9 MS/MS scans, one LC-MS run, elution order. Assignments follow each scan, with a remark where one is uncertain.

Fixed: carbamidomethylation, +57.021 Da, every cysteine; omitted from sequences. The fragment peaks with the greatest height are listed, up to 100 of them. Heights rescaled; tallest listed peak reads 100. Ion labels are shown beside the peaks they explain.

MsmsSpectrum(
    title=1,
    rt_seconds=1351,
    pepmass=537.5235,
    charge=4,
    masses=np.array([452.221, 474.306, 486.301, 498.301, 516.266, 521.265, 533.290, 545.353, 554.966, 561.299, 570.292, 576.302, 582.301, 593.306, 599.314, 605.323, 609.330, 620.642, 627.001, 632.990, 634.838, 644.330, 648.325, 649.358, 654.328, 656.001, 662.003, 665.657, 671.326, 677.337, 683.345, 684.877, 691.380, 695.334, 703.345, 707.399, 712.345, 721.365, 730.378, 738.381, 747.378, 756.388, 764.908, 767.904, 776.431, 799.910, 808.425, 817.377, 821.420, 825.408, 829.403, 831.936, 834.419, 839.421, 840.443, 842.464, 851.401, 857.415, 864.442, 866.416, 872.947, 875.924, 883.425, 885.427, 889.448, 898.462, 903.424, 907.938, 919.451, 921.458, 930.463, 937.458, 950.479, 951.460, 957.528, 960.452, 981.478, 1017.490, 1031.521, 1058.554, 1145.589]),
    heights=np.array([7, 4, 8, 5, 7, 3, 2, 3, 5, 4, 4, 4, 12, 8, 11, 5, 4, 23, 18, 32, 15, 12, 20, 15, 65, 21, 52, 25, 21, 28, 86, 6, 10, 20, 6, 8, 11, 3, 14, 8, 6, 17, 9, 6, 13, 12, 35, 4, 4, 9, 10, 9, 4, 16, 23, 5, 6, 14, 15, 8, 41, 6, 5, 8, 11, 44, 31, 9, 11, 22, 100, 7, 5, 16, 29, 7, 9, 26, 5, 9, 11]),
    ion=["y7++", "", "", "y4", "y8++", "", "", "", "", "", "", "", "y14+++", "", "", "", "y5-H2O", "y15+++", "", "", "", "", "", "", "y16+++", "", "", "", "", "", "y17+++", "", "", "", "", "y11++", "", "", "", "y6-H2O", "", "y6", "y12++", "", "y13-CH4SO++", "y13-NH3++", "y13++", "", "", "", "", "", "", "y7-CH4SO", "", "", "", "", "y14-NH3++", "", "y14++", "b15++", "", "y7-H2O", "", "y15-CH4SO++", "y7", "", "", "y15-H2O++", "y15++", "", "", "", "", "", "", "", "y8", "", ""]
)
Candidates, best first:
- VSTDESDRLLKM(ox)EETLHK, probability 99%

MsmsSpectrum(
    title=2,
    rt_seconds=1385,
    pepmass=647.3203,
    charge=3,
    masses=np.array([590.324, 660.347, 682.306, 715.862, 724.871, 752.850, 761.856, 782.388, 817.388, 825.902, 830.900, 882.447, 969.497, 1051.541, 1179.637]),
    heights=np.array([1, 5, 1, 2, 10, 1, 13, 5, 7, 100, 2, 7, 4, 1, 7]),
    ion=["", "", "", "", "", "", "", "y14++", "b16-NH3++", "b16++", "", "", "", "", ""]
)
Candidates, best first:
- AFASTIRELDAAFAADDR, probability 60%

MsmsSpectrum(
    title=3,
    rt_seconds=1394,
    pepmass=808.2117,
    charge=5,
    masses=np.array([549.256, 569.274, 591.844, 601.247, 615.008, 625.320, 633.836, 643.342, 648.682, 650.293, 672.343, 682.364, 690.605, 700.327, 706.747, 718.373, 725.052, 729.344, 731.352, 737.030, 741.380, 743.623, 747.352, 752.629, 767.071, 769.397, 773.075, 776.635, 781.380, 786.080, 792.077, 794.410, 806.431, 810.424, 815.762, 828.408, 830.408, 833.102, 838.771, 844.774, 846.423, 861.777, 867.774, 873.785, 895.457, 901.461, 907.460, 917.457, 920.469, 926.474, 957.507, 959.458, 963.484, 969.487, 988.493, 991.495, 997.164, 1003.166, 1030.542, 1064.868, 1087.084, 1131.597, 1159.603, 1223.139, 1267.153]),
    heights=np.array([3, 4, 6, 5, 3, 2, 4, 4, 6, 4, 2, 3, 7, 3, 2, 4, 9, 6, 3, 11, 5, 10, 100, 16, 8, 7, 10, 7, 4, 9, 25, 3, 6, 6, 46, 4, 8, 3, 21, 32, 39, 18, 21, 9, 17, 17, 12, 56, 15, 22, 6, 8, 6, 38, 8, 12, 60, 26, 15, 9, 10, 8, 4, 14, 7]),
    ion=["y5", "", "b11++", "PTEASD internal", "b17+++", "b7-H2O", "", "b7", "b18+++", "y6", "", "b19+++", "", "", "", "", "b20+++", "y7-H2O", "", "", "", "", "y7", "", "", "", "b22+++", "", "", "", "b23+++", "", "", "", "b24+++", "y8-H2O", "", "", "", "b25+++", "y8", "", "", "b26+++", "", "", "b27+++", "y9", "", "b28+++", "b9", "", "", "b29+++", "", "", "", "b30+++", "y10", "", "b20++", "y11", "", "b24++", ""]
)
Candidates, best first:
- GAGSIKEWKPKPVVNHNTTQGSGASSTGETLAVPTEASDK, probability 99%

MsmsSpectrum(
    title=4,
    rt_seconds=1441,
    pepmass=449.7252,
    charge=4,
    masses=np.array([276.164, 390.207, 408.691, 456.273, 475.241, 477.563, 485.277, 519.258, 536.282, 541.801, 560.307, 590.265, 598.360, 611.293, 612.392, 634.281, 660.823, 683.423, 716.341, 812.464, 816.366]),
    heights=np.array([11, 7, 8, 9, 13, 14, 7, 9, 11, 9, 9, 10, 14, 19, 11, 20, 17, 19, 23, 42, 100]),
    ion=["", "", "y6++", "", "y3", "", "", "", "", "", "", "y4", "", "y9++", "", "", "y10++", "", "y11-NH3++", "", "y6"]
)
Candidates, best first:
- ISFQVYNKPEDYHR, probability 90%

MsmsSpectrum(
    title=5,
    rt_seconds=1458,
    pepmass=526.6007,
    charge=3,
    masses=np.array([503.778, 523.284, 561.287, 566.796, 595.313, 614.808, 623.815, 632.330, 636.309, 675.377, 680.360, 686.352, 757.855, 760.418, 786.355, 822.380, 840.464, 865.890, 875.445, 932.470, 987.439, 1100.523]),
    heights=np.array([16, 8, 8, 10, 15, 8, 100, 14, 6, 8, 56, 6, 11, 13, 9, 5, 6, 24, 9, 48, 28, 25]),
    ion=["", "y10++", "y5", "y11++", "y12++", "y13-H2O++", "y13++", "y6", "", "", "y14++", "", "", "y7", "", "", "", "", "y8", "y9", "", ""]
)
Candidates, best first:
- SMIGGSLGDKAGEDLK, probability 99%

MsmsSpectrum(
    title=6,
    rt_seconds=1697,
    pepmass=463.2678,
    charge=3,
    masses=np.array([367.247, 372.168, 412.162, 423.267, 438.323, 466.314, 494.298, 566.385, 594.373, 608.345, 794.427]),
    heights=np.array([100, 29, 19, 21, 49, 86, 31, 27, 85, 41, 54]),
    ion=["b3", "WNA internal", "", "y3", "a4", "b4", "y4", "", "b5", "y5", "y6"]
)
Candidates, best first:
- RPIVQWNAIYK, probability 99%

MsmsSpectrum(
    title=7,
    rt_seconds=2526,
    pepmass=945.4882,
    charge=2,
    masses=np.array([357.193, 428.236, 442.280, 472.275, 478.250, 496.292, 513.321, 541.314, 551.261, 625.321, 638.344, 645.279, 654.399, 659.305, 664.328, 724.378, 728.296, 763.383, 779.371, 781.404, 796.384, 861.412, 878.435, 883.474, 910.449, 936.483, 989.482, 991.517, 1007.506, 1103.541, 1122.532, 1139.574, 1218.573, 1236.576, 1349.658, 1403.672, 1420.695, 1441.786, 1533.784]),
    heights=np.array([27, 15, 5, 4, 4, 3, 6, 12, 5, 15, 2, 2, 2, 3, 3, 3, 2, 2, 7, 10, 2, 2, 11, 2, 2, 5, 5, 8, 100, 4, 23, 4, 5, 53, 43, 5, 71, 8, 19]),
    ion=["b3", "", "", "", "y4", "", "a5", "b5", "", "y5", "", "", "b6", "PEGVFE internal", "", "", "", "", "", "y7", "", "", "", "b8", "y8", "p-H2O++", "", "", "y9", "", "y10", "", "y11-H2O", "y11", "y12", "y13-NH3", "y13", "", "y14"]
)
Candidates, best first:
- IGWIALNDPEGVFETTK, probability 99%

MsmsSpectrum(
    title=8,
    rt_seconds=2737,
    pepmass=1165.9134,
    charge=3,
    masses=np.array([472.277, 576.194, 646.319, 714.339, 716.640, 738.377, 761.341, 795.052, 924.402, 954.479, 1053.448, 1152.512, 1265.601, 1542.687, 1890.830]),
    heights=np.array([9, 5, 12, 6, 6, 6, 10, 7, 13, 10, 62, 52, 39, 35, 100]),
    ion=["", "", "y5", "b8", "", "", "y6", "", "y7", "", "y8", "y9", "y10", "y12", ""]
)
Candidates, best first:
- TVNPSGGTGPAIILGSFQQQNYLVEYDLENDR, probability 90%

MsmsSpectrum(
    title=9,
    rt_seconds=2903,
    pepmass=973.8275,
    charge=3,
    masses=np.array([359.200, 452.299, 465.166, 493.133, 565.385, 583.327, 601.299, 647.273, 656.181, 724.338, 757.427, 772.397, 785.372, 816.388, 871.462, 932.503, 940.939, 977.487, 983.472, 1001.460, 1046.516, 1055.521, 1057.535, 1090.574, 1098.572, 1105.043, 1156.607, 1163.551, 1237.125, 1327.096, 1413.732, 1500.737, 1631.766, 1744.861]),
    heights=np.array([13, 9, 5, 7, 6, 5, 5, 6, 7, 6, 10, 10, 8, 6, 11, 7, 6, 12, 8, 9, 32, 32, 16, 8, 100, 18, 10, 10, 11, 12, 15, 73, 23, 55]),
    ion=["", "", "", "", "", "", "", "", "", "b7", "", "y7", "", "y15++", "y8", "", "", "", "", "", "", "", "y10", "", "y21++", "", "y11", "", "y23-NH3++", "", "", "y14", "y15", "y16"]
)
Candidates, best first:
- ALSSAYMPIGAILMSQEVADVINSHSSK, probability 90%

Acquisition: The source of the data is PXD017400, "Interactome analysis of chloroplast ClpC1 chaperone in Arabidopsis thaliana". This sample is of Arabidopsis thaliana origin. Strep-Tactin XT affinity purification, SDS-PAGE, 6 gel slices per lane, in-gel trypsin digestion, nanoLC C18 100 min gradient, Q Exactive data-dependent MS/MS. Sample details: material: rosette leaf, StrepTactin affinity eluate. Digestion was done with trypsin. Which instrument? Q Exactive.